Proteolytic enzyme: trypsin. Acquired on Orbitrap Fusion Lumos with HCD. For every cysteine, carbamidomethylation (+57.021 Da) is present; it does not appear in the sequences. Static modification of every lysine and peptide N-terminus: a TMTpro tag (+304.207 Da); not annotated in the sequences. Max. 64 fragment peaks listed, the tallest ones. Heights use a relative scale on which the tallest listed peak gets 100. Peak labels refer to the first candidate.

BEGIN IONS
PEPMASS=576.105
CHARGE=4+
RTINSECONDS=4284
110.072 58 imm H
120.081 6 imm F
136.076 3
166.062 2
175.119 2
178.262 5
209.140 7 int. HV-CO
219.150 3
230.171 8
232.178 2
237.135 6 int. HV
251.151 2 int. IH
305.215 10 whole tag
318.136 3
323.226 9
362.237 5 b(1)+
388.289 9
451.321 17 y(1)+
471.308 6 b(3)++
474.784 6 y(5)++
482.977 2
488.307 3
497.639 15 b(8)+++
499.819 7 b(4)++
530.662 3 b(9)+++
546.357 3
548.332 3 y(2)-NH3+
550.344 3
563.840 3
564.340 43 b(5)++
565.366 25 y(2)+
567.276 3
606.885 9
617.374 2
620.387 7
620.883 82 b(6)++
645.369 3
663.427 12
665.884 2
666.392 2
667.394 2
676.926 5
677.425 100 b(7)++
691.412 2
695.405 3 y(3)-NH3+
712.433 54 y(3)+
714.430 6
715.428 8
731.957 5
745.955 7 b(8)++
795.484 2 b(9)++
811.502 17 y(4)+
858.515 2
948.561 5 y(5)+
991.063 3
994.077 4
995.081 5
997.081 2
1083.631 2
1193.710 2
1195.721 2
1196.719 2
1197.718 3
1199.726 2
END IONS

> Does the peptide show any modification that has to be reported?
No.

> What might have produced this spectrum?
GFKGELIHVFNK
Probability: 99%

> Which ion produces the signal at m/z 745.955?
The peak at m/z 745.955 belongs to b(8)++, i.e. the first 8 residues (GFKGELIH), charge 2+.

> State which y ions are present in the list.
y1, y2, y3, y4 and y5.

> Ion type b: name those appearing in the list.
b1, b3, b4, b5, b6, b7, b8 and b9.